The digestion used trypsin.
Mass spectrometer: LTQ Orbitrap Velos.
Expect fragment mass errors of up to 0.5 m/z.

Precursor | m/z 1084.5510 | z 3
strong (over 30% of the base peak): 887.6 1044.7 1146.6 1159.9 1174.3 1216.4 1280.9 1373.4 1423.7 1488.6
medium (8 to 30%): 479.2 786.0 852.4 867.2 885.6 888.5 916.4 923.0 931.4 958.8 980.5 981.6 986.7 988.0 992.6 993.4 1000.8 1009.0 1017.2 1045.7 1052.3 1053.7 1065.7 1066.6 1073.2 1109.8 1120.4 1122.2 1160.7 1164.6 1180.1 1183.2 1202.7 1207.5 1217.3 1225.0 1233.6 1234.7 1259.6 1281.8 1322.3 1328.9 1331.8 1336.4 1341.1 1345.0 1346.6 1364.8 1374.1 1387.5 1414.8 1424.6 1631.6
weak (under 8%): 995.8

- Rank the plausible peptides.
    FEETGQELTELLEEEKLSC[Carbamidomethyl]VPVLVFANK (confident)

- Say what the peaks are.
  y8 887.6 | y26^2+ 1488.6 | y24^2+ 1373.4 | y25^2+ 1423.7 | y20^2+ 1159.9 | y22^2+ 1280.9 | y21^2+ 1216.4 | y18^2+ 1044.7 | b20-H2O^2+ 1174.3 | y10 1146.6 | y9 986.7 | y11 1233.6 | y8 iso1 888.5 | y11 iso1 1234.7 | b24^2+ 1387.5 | y16^2+ 931.4 | y17^2+ 988.0 | y12 1346.6 | y23^2+ 1345.0 | b20^2+ 1183.2 | y4 479.2 | y15^2+ 867.2 | b10 1164.6 | y26^3+ 992.6 | b11-H2O 1259.6 | b18^2+ 1053.7 | b8-H2O 916.4

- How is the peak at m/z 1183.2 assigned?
  m/z 1183.2 corresponds to b20^2+, i.e. the first 20 residues (FEETGQELTELLEEEKLSCV), charge 2+.

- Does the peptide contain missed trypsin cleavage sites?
  Missed sites: 1, after K16.

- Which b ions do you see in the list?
  b10, b18, b20 and b24.

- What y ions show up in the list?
  y4, y8, y9, y10, y11, y12, y15, y16, y17, y18, y20, y21, y22, y23, y24, y25 and y26.